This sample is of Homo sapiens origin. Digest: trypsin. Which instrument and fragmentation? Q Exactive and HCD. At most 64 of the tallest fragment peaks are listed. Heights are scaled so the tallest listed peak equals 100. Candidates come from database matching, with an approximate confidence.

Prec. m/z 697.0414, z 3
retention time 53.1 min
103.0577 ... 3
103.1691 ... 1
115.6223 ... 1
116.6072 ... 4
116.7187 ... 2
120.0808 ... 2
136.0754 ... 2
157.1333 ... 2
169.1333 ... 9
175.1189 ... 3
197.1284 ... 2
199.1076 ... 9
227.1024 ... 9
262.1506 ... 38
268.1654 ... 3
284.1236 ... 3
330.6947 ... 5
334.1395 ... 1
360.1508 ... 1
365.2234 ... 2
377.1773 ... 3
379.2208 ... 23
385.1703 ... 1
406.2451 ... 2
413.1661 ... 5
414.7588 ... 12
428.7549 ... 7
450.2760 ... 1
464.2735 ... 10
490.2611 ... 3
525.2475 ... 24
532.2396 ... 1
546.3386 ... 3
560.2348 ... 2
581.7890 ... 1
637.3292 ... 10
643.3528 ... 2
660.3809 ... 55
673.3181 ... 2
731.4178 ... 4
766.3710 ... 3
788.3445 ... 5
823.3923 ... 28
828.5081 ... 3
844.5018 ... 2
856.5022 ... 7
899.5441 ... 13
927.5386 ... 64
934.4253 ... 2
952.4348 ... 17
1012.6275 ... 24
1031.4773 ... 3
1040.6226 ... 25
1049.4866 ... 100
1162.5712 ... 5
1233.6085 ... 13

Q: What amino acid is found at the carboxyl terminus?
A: Residue: arginine (R).

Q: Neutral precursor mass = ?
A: Take the m/z, subtract 1.00728, multiply what remains by 3, and you get 2088.102 Da.

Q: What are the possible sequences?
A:
1) YRILNPVAIPEGQ(deam)FIDSR	confident

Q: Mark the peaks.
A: 120.0808 [imm(F)], 136.0754 [imm(Y)], 169.1333 [internal PV-CO], 175.1189 [y1], 197.1284 [internal PV], 199.1076 [internal PE-CO], 227.1024 [internal PE], 262.1506 [y2], 268.1654 [internal PVA], 284.1236 [internal PEG], 330.6947 [b5(2+)], 334.1395 [internal GQ(deam)F], 360.1508 [y3-NH3], 377.1773 [y3], 379.2208 [b6(2+)], 413.1661 [internal PEGQ(deam)], 428.7549 [b7(2+)], 464.2735 [b8(2+)], 490.2611 [y4], 525.2475 [y9(2+)], 546.3386 [b4], 560.2348 [internal PEGQ(deam)F], 581.7890 [y10(2+)], 637.3292 [y5], 643.3528 [b5-NH3], 660.3809 [b5], 673.3181 [internal PEGQ(deam)FI], 766.3710 [y6], 823.3923 [y7], 828.5081 [a7], 856.5022 [b7], 899.5441 [a8], 927.5386 [b8], 934.4253 [y8-H2O], 952.4348 [y8], 1012.6275 [a9], 1031.4773 [y9-H2O], 1040.6226 [b9], 1049.4866 [y9], 1162.5712 [y10], 1233.6085 [y11]

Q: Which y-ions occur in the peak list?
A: y1, y2, y3, y4, y5, y6, y7, y8, y9, y10 and y11.

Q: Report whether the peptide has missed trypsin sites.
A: Yes: after R2 (1 in all).

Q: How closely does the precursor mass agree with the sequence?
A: Theory gives m/z 697.0407; the error is then +0.9 ppm.